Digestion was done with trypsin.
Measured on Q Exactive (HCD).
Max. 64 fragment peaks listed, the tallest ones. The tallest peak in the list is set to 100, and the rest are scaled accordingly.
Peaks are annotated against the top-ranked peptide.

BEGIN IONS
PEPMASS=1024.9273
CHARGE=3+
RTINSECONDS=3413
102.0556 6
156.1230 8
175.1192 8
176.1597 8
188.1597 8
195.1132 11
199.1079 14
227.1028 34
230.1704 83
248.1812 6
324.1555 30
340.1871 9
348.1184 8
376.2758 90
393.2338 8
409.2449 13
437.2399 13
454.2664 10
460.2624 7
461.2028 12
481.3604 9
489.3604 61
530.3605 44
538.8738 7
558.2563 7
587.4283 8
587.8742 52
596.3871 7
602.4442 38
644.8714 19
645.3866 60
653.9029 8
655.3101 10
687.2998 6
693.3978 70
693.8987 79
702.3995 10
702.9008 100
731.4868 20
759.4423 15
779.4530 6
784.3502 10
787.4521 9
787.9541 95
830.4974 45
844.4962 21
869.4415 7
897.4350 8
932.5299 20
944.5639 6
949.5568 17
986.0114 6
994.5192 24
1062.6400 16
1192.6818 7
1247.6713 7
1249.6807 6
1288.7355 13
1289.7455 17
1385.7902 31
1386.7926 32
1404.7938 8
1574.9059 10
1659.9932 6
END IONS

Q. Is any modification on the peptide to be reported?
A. Yes. Mods: a TMT 6/10/11-plex tag on the N-terminus, a TMT 6/10/11-plex tag on K1, a TMT 6/10/11-plex tag on K2, dioxidation on W14 and a TMT 6/10/11-plex tag on K18.

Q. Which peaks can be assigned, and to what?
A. 376.2758 (y1 +K(tmt)); 489.3604 (y2 +L); 602.4442 (y3 +L); 731.4868 (y4 +E); 949.5568 (y5 +W(diox)); 1062.6400 (y6 +I); 1288.7355 (y8 +PE); 644.8714 (y8++); 1385.7902 (y9 +P); 693.3978 (y9++); 587.4283 (b1 +(tmt)-K(tmt)); 530.3605 (b3++ +K(tmt)D); 587.8742 (b4++ +D); 645.3866 (b5++ +D); 1404.7938 (b6 +D); 702.9008 (b6++); 759.4423 (b7++ +L); 1574.9059 (b8 +G); 787.9541 (b8++); 844.4962 (b9++ +I); 932.5299 (y5-NH3); 1386.7926 (b6-H2O); 693.8987 (b6-H2O++); 195.1132 (int(PP)); 199.1079 (int(PE-CO)); 227.1028 (int(PE)); 324.1555 (int(PPE)); 340.1871 (int(PEI)); 348.1184 (int(W(diox)E)); 437.2399 (int(IPPE)); 461.2028 (int(EIW(diox))); 558.2563 (int(PEIW(diox))); 655.3101 (int(PPEIW(diox))); 687.2998 (int(PEIW(diox)E)); 784.3502 (int(PPEIW(diox)E)); 102.0556 (immonium E); 230.1704 (tag ion); 1289.7455 (y8 13C)

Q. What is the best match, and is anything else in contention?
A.
#1 (tmt)-K(tmt)K(tmt)DDDDLGIPPEIW(diox)ELLK(tmt) (highly likely, 90%)

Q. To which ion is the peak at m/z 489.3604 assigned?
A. The m/z 489.3604 peak is y2, meaning the last 2 residues (LK), charge 1+.

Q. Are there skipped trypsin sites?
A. Cleavage did not occur after K1 and K2; the total is 2.

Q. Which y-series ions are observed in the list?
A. y1, y2, y3, y4, y5, y6, y8 and y9.

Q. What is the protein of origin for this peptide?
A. Myosin-binding protein C, fast-type (Mybpc2, Q5XKE0), residues 197 to 214.